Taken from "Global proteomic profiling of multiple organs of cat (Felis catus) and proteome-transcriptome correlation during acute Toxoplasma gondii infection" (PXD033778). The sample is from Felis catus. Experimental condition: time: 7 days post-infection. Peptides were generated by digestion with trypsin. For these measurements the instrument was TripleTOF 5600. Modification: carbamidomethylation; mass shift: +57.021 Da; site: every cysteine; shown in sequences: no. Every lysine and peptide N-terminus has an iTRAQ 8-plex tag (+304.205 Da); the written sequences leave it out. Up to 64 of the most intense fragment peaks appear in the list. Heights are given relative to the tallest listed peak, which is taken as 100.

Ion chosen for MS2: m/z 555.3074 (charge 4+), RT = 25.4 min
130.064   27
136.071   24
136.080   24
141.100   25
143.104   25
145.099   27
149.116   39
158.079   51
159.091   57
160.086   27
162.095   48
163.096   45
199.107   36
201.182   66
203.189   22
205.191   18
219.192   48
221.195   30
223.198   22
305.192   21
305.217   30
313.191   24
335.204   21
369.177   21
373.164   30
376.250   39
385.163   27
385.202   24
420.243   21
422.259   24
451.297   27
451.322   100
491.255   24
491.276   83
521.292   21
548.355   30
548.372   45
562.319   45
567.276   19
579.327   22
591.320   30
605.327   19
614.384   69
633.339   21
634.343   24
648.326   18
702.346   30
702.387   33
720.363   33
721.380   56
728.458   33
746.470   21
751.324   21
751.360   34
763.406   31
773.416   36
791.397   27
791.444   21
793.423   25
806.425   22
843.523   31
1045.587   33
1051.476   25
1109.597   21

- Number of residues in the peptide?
  Its length is 17 residues.

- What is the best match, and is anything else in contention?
    ADAASAPTADVTPPTPK, probability 0.99

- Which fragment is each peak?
  376.250 b1; 422.259 y5^2; 451.322 y1; 491.276 b2; 548.372 y2; 562.319 b3; 728.458 y4-H2O; 746.470 y4; 773.416 b6-H2O; 843.523 y5

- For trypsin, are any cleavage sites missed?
  No missed sites.

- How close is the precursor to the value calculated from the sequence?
  The expected m/z is 555.3098, making the error -4.4 ppm.

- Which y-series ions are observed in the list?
  y1, y2, y4 and y5.

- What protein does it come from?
  PDZ GRASP-type domain-containing protein (GORASP2, A0ABI7YVC2), residues 405 to 421.